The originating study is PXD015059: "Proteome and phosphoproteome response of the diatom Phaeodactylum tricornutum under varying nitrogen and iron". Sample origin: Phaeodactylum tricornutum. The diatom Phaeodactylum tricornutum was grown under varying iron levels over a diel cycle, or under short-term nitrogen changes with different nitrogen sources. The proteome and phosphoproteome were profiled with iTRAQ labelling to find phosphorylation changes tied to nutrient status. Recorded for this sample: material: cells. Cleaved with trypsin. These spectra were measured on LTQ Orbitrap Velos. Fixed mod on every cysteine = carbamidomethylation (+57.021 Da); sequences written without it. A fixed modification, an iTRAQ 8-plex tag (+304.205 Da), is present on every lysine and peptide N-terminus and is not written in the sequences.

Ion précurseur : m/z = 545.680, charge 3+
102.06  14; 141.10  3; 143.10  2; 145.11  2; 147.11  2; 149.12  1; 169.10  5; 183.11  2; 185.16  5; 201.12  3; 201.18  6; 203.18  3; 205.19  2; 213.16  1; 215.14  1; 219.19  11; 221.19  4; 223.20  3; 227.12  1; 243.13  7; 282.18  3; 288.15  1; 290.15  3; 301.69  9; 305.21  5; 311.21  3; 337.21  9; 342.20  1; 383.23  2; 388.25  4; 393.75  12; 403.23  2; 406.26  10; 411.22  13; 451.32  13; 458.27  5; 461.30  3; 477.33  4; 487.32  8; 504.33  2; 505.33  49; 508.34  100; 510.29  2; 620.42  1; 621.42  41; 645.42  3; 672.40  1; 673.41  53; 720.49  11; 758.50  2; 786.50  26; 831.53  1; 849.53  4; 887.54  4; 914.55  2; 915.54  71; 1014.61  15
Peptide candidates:
1. TVPALEVLGK - 99%
Calculated mass: 1634.0228 Da
Intensity explained: 82%
Backbone bonds with an ion: 8 of 9
Protein: Uncharacterized protein (PTTT1_LOCUS34323, A0A8J9SD87)
Residues the ladder does not order: P3-A4
Annotation:
- imm(E), 102.06
- int PA-CO, 141.10
- int PA, 169.10
- int VL-CO, 185.16
- int VL, 213.16
- int LE-CO, 215.14
- int LE, 243.13
- int PAL, 282.18
- y3²⁺, 311.21
- int LEV, 342.20
- b1, 406.26
- int PALE, 411.22
- y1, 451.32
- a2, 477.33
- b2-H2O, 487.32
- b2, 505.33
- y2, 508.34
- int PALEV, 510.29
- y3, 621.42
- a4, 645.42
- b4, 673.41
- y4, 720.49
- a5, 758.50
- b5, 786.50
- y5-H2O, 831.53
- y5, 849.53
- a6, 887.54
- b6, 915.54
- b7, 1014.61